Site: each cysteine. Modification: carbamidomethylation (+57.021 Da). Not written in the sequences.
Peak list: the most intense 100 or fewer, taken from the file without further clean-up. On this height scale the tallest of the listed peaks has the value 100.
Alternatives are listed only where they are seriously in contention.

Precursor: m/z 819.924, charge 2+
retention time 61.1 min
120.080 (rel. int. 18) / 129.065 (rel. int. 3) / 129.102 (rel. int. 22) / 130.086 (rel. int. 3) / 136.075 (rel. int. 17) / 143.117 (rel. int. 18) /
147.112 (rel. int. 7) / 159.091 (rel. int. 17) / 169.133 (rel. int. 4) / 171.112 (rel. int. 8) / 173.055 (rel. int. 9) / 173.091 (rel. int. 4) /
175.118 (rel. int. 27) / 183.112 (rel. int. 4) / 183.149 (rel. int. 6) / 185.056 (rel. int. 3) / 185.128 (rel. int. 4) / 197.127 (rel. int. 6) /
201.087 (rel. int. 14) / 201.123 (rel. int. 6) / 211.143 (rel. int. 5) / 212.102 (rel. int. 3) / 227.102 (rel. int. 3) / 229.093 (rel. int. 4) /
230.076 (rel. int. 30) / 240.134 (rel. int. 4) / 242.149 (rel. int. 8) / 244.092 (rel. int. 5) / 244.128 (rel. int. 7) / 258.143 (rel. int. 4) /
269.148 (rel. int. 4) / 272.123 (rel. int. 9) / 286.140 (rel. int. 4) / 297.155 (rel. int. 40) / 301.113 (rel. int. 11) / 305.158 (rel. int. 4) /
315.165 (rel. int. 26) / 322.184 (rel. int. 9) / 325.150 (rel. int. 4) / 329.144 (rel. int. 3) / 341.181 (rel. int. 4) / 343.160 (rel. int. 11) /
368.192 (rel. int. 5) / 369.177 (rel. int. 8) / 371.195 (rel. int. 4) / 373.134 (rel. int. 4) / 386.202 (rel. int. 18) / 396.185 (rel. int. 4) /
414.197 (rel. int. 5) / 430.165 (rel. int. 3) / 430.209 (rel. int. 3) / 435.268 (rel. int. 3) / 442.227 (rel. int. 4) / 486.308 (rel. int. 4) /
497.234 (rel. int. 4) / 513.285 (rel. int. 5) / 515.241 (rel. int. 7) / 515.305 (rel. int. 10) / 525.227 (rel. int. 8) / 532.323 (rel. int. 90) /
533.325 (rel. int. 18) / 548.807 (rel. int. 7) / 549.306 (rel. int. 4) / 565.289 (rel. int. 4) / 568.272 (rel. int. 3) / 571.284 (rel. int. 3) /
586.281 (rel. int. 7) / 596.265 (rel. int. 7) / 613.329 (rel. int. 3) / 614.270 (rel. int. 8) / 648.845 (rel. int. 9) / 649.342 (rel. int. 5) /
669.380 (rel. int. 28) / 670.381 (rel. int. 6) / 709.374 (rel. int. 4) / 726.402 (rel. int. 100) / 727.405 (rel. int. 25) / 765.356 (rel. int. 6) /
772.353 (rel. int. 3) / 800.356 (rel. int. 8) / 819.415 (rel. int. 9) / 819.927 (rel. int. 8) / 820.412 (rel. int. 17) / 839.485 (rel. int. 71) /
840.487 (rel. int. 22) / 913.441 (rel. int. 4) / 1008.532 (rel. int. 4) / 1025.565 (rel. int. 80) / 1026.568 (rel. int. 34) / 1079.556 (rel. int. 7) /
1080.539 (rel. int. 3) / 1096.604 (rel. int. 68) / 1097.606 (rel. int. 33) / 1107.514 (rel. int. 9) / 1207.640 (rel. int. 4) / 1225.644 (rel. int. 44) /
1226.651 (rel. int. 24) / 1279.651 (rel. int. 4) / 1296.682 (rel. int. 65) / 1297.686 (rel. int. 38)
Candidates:
1. GDGIAEAWLGHPIFR, 99%
Mods: none
Monoisotopic mass: 1637.8314 Da
Share of listed intensity explained: 79%
Bonds covered: 13 of 14
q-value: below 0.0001
Protein match: Photosystem II CP47 reaction center protein (psbB, A0A6B9XNA4)
Taxon: Phaeodactylum tricornutum
Residues the ladder does not order: G1-D2
Peaks accounted for: y1 at 175.118 | y2 at 322.184 | y3 at 435.268 | y4 at 532.323 | y5 at 669.380 | y6 at 726.402 | y7 at 839.485 | y8 at 1025.565 | y8^2 at 513.285 | y9 at 1096.604 | y9^2 at 548.807 | y10 at 1225.644 | y10^2 at 613.329 | y11 at 1296.682 | y11^2 at 648.845 | b2 at 173.055 | b3 at 230.076 | b4 at 343.160 | b5 at 414.197 | b7 at 614.270 | b8 at 800.356 | b9 at 913.441 | b11 at 1107.514 | y2-NH3 at 305.158 | y6-NH3 at 709.374 | y8-NH3 at 1008.532 | y10-H2O at 1207.640 | y11-NH3 at 1279.651 | b4-H2O at 325.150 | b5-H2O at 396.185 | b6-H2O at 525.227 | b7-H2O at 596.265 | a4 at 315.165 | a5 at 386.202 | a7 at 586.281 | internal GI-CO at 143.117 | internal GI at 171.112 | internal AE-CO at 173.091 | internal PI-CO at 183.149 | internal IA at 185.128 | internal AE at 201.087 | internal PI at 211.143 | internal GIA at 242.149 | internal AEA at 272.123 | internal DGI at 286.140 | imm(F) at 120.080 | imm(W) at 159.091 | y4 M+1 at 533.325 | y9^2 M+1 at 549.306 | y11^2 M+1 at 649.342 | y5 M+1 at 670.381 | y6 M+1 at 727.405 | y7 M+1 at 840.487 | y8 M+1 at 1026.568 | y9 M+1 at 1097.606 | y10 M+1 at 1226.651 | y11 M+1 at 1297.686

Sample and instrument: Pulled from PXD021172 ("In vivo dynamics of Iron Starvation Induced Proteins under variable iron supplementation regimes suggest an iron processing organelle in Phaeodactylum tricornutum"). Organism: Phaeodactylum tricornutum. Sample details: material: cells. Cleaved with trypsin. Acquisition instrument: Q Exactive Plus.